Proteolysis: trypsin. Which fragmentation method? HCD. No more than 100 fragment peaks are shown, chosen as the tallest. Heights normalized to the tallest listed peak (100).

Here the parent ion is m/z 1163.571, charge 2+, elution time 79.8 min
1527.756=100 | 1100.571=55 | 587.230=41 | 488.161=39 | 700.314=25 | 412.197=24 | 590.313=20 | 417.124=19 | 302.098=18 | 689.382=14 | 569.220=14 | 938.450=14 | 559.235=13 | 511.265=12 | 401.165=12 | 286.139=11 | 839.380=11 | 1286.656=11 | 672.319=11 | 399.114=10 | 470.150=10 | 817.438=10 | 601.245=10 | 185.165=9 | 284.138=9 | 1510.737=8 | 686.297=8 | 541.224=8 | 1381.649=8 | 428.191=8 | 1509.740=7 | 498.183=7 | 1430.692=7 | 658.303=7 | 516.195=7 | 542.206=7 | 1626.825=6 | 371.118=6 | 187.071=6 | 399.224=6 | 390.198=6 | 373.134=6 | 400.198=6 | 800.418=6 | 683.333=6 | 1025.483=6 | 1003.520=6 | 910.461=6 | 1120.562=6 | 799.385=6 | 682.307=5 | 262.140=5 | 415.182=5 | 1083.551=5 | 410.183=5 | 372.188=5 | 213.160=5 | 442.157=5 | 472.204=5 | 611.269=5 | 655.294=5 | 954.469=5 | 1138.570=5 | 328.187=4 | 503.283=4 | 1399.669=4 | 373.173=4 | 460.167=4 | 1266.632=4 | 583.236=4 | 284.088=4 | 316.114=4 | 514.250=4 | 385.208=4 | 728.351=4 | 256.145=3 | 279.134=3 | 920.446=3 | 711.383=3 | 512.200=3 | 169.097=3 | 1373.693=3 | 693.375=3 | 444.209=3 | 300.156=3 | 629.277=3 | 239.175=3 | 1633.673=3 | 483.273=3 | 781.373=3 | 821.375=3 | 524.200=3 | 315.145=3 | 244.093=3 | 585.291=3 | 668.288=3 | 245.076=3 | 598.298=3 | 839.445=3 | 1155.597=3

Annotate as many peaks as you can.
262.140: y2 +DK
390.198: y3 +Q
503.283: y4 +L
590.313: y5 +S
689.382: y6 +V
817.438: y7 +Q
1003.520: y8 +W
1100.571: y9 +P
1286.656: y10 +W
1373.693: y11 +S
1527.756: y13 +PG
1626.825: y14 +V
213.160: b2 +IV
328.187: b3 +N(deam)
385.208: b4 +G
514.250: b5 +E
629.277: b6 +D
700.314: b7 +A
799.385: b8 +V
372.188: y3-H2O
373.173: y3-NH3
800.418: y7-NH3
1083.551: y9-NH3
1509.740: y13-H2O
1510.737: y13-NH3
611.269: b6-H2O
682.307: b7-H2O
781.373: b8-H2O
185.165: a2
672.319: a7
187.071: int(GE)
244.093: int(QD)
245.076: int(ED)
256.145: int(WP-CO)
284.088: int(N(deam)GE-H2O)
284.138: int(WP)
286.139: int(DAV)
302.098: int(N(deam)GE)
315.145: int(WQ)
316.114: int(EDA)
373.134: int(GEDA)
401.165: int(VN(deam)GE)
412.197: int(PWQ)
415.182: int(EDAV)
417.124: int(N(deam)GED)
428.191: int(PGSW)
444.209: int(SLQD)
511.265: int(PWQV)
598.298: int(PWQVS)
711.383: int(PWQVSL)

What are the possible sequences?
IVN(deam)GEDAVPGSWPWQVSLQDK [99%]

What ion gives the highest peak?
m/z 1527.756 represents y13, namely the last 13 residues (PGSWPWQVSLQDK), charge 1+.

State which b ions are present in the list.
b2, b3, b4, b5, b6, b7 and b8.

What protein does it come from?
Chymotrypsinogen B2 (CTRB2, Q6GPI1), residues 34 to 54; it is shared, with other genes numbering 1.

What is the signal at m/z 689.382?
The m/z 689.382 peak is y6, meaning the last 6 residues (VSLQDK), charge 1+.